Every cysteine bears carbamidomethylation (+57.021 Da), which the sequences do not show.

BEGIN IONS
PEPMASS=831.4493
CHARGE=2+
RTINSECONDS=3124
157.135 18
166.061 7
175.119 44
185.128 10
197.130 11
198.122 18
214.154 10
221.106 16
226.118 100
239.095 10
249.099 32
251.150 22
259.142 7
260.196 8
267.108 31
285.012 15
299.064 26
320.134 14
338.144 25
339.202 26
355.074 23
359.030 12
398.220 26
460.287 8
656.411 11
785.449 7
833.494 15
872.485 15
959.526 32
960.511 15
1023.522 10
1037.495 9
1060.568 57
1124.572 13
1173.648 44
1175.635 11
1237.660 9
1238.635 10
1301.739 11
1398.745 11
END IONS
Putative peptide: KAPQLTSSELM(ox)AITR, fairly confident, 90%
Calculated mass: 1660.8818 Da
Explained intensity: 29%
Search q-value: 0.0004
From protein: Alpha-fetoprotein (AFP, P02771)
Measured neutral mass: 1660.884 Da
Residues the ladder does not order: K1-Q4, S7-M11, A12-T14
Peak assignments: 175.119 is y1 +R, 460.287 is y4 +AIT, 1023.522 is y9, 1124.572 is y10 +T, 1237.660 is y11 +L, 259.142 is y2-NH3, 656.411 is y6-CH4SO, 872.485 is y8-CH4SO, 959.526 is y9-CH4SO, 1060.568 is y10-CH4SO, 398.220 is b8-H2O^2

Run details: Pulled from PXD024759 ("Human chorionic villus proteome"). The sample derives from Homo sapiens. Sample details: material: chorionic villus. Protein cleavage by trypsin. These spectra were measured on Q Exactive.